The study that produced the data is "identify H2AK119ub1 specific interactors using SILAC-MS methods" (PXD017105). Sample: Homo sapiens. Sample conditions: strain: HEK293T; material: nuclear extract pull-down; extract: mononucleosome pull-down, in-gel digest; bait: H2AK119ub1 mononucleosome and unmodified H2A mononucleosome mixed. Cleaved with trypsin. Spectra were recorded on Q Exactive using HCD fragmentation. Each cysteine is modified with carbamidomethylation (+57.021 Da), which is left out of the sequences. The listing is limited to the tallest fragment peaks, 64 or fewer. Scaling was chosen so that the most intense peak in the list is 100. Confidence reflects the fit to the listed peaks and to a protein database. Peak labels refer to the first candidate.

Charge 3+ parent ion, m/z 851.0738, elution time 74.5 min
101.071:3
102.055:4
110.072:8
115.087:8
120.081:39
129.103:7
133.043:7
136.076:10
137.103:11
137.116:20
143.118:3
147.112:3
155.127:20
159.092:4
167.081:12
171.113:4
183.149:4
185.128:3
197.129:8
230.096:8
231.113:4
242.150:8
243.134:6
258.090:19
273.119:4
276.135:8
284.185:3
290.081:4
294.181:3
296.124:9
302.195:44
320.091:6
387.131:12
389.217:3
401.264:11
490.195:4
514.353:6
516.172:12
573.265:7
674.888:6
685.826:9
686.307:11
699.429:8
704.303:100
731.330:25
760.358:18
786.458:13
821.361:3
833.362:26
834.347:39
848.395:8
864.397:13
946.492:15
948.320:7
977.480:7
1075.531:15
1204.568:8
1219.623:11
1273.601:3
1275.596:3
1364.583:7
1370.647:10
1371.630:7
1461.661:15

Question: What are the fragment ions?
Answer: 155.127: y(1); 302.195: y(2); 401.264: y(3); 514.353: y(4); 699.429: y(6); 786.458: y(7); 946.492: y(8); 1075.531: y(9); 1204.568: y(10); 1461.661: y(12); 731.330: y(12)++; 171.113: b(2); 490.195: b(5); 864.397: b(9); 977.480: b(10); 137.116: y(1)-H2O; 284.185: y(2)-H2O; 143.118: a(2); 242.150: internal GAL; 273.119: internal SGQ; 276.135: internal FGA; 320.091: internal DGM(+15.99); 387.131: internal PCE; 389.217: internal FGAL; 101.071: immonium Q; 102.055: immonium E; 120.081: immonium F; 133.043: immonium C(cam)

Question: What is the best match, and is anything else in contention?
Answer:
- VADGM(+15.99)VFGALLPCEECSGQLVFK(+8.01), probability 99%

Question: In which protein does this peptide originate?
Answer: Poly [ADP-ribose] polymerase 1 (PARP1, P09874), residues 283 to 305.

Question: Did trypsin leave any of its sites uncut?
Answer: Count: 0.

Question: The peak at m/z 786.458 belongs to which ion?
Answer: The signal at m/z 786.458 corresponds to y(7), namely the last 7 residues (SGQLVFK), charge 1+.